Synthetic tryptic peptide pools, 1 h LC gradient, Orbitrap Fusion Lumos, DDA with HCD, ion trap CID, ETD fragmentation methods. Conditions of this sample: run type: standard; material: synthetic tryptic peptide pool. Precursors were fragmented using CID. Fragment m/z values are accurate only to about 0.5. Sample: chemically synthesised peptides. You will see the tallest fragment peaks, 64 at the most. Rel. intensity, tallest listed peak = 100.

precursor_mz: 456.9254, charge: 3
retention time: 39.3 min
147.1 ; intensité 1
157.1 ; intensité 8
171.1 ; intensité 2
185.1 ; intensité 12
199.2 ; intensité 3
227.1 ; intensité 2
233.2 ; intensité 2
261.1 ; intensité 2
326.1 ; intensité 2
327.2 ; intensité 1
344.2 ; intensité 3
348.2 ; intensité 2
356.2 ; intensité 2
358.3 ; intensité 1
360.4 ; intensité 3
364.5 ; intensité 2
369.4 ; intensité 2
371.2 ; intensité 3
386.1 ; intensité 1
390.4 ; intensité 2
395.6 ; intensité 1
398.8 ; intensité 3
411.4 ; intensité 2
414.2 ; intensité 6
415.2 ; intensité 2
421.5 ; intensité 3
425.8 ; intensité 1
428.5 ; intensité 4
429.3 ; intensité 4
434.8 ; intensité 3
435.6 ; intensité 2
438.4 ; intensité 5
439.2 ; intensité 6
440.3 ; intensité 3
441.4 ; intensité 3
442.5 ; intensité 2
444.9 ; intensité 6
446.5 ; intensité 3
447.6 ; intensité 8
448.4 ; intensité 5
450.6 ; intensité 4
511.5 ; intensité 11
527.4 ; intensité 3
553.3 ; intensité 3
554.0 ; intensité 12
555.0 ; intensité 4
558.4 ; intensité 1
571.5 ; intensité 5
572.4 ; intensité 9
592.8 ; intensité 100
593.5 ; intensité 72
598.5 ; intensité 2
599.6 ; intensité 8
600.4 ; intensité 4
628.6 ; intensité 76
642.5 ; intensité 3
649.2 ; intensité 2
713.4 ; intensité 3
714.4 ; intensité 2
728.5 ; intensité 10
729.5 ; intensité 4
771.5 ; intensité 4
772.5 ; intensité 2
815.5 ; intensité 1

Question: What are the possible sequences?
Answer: LAYLHEDIPGLK
Reliability: very high, 99%
Could also be: none in contention

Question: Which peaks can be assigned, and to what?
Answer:
  157.1 a2
  185.1 b2
  414.2 y4
  415.2 y4 M+1
  511.5 y9++
  527.4 y5
  592.8 y10++
  628.6 y11++
  642.5 y6
  771.5 y7
  772.5 y7 M+1